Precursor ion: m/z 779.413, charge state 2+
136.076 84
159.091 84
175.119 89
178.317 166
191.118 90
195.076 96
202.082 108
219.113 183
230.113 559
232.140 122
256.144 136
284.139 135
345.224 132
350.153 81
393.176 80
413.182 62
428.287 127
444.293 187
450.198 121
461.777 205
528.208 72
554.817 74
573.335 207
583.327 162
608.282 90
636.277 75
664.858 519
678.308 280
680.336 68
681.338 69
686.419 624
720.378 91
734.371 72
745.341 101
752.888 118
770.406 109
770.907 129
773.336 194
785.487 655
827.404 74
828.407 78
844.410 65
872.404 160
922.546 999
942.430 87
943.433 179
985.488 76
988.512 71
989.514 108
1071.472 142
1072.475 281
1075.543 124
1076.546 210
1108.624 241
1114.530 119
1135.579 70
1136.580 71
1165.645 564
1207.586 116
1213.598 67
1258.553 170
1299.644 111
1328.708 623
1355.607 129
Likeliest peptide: TQYGWHVLEVLGR (prob. 99%)
Molecular formula: C72H108N20O19
Monoisotopic mass: 1556.8100 Da
Order taken from the database: T1-Q2
Peak identities: 136.076 imm. Y, 159.091 imm. W, 175.119 y1, 230.113 b2, 232.140 y2, 345.224 y3, 393.176 b3, 444.293 y4, 450.198 b4, 461.777 y8^2, 554.817 y9^2, 573.335 y5, 583.327 y10^2, 608.282 a5, 636.277 b5, 664.858 y11^2, 686.419 y6, 720.378 y12-17^2, 745.341 a6, 770.406 precursor-18^2, 770.907 precursor-18^2 isotope, 773.336 b6, 785.487 y7, 844.410 a7, 872.404 b7, 922.546 y8, 985.488 b8, 1108.624 y9, 1114.530 b9, 1165.645 y10, 1213.598 b10, 1328.708 y11
Further peaks fit a co-eluting peptide: SNPWEDFSGQFNK (2+, m/z 778.35): 202.082 b2, 680.336 y6, 827.404 y7, 942.430 y8, 1071.472 y9

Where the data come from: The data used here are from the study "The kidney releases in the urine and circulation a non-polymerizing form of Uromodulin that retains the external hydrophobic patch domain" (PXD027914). Experimental condition: organism: Homo sapiens; method: Orbitrap Fusion Lumos, trypsin digest, EThcD. Enzyme: trypsin. The fragmentation method was HCD.